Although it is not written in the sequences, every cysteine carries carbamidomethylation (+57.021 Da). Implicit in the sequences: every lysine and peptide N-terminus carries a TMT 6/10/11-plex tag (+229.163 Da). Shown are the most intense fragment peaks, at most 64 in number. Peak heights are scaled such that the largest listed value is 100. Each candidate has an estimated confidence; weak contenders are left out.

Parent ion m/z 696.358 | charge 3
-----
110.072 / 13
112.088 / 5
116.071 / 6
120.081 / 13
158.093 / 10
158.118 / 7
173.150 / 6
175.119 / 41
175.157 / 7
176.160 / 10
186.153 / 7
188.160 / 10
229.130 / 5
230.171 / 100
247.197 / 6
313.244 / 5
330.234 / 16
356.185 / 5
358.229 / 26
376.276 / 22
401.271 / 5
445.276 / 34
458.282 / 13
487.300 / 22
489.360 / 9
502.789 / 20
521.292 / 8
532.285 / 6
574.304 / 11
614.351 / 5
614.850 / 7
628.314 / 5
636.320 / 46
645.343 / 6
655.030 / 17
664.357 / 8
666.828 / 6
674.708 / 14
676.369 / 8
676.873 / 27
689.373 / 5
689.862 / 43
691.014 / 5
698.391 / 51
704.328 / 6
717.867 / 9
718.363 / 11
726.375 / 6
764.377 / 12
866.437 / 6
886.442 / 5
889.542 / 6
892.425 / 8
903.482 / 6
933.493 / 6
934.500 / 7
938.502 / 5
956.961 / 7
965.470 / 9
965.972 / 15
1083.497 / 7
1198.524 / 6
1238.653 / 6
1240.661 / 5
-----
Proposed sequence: QYDQFGDDKSQAAR
Assignment confidence: secure, 99%
PTMs: only the fixed ones
Formula: C84[13C]8H141N23[15N]2O30
Calculated mass: 2086.0485 Da
Share of listed intensity explained: 46%
Protein: DnaJ homolog subfamily B member 12 (Dnajb12, Q9QYI4)
Protein's organism: Mus musculus
Ions assigned: 175.119 = y1, 532.285 = y5, 889.542 = y6, 445.276 = y6^2, 502.789 = y7^2, 726.375 = y11^2, 358.229 = b1, 521.292 = b2, 636.320 = b3, 764.377 = b4, 1083.497 = b7, 1198.524 = b8, 158.093 = y1-NH3, 229.130 = y2-NH3, 717.867 = y11-NH3^2, 330.234 = a1, 645.343 = int GDDK, 112.088 = imm R-NH3, 120.081 = imm F, 230.171 = tag ion, 718.363 = y11-NH3^2 M+1

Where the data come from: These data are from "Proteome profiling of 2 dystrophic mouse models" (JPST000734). Taxonomy: Mus musculus. Sample details: strain: C57BL/6 background; material: tibialis anterior muscle; health: mixed: healthy and Duchenne muscular dystrophy models; multiplexed genotypes: wild type, mdx, mdx52 (3 mice each); fraction: IEF fraction 37. Proteolysis was carried out with trypsin. Mass spectrometer Q Exactive, fragmentation HCD.